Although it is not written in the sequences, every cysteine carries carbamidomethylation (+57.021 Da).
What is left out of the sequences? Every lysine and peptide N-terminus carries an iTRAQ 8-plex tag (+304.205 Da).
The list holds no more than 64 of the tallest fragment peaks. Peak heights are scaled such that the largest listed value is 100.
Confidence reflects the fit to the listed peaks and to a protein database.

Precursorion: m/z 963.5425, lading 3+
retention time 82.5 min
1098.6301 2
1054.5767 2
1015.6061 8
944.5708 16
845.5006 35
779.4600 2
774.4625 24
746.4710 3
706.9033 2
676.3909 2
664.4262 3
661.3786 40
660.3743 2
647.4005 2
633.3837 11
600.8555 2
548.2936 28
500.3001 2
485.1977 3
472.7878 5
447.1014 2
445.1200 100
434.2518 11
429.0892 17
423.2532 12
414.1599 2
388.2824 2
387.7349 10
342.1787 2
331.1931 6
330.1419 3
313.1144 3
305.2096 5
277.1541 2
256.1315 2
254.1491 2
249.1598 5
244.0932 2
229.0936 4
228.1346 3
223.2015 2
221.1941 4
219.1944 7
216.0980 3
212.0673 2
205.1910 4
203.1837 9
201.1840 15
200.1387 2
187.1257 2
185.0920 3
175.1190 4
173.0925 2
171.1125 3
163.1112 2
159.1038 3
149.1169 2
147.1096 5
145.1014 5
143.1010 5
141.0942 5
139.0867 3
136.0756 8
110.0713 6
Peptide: ENIIAVATTNNLYIFQDKVN
Assignment confidence: very likely, 90%
Modifications: only the fixed ones
Calculated monoisotopic mass: 2887.5905 Da
Matched intensity: 42%
Cleavages seen: 10 of 19
Source protein: Serine/threonine-protein phosphatase 2A 55 kDa regulatory subunit B alpha isoform (Ppp2r2a, P36876)
Protein positions: 428-447
Measured neutral mass: 2887.606 Da
Stretches of unproven order: T8-I14, F15-Q16, K18-N20
Matched peaks: 136.0756: Imm-Y, 305.2096: tag ion, 330.1419: int. TNN, 342.1787: int. NNL, 434.2518: b1, 548.2936: b2, 633.3837: a3, 647.4005: y3-NH3, 661.3786: b3, 664.4262: y3, 676.3909: int. QDK, 746.4710: a4, 774.4625: b4, 779.4600: y4, 845.5006: b5, 944.5708: b6, 1015.6061: b7, 1054.5767: y6, 1098.6301: b8-H2O

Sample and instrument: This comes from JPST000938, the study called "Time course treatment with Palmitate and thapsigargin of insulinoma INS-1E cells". Sample origin: Rattus rattus. Conditions of this sample: material: INS-1E insulinoma cells; strain: INS-1E. The proteins underwent trypsin digestion. Instrument and fragmentation method: LTQ Orbitrap Velos, HCD.